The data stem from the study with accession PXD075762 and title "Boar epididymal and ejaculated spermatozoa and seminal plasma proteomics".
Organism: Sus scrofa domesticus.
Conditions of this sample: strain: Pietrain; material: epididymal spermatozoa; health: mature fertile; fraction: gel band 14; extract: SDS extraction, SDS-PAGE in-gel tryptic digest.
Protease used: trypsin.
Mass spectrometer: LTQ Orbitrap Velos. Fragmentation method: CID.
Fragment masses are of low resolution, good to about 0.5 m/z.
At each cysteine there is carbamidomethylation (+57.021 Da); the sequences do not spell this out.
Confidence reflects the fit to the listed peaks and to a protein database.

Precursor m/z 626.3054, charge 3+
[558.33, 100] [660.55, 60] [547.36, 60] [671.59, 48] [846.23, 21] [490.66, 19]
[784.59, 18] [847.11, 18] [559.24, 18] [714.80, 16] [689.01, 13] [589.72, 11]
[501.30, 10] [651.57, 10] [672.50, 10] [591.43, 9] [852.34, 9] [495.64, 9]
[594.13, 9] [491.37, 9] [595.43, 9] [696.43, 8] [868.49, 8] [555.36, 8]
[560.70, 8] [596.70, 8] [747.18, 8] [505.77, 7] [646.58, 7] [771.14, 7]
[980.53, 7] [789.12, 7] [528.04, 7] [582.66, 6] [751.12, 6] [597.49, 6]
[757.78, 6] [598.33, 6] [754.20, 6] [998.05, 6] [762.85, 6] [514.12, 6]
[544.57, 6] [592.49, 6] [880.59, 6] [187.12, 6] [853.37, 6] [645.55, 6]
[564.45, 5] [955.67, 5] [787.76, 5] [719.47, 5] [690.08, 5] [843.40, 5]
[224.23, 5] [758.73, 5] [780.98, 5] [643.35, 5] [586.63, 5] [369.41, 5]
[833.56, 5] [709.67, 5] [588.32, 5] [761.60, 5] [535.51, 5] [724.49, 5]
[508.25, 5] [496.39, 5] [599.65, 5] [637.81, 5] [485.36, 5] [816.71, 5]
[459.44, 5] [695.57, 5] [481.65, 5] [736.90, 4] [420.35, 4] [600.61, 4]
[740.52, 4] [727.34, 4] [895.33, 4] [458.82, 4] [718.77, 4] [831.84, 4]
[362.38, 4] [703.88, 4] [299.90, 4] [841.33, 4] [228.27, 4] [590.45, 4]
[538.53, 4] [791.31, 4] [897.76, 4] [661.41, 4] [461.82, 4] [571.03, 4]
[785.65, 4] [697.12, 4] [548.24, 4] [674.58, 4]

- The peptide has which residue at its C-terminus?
  Arginine (R)

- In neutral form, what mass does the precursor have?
  1875.894 Da, i.e. (m/z − 1.00728) × 3.

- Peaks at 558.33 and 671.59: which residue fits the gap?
  The gap is 113.26, which matches leucine or isoleucine (L/I), residue mass 113.08.

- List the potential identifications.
  1. SHHPDDYQILLGYYR (99%)

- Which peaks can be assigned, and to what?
  * 490.66 = b8(2+)
* 501.30 = y3
* 547.36 = b9(2+)
* 558.33 = y4
* 559.24 = y4 isotope
* 651.57 = b11-18(2+)
* 660.55 = b11(2+)
* 671.59 = y5
* 672.50 = y5 isotope
* 689.01 = b12(2+)
* 784.59 = y6
* 785.65 = y6 isotope
* 852.34 = b7
* 853.37 = b7 isotope
* 980.53 = b8

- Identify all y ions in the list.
  y3, y4, y5 and y6.

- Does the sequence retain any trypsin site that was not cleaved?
  None present.

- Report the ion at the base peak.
  The ion at m/z 558.33 is y4, corresponding to the last 4 residues (GYYR), charge 1+.

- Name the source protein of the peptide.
  tryptase (LOC100515176, A0A8D1JED9), residues 205 to 219; it is shared, with other genes numbering 5.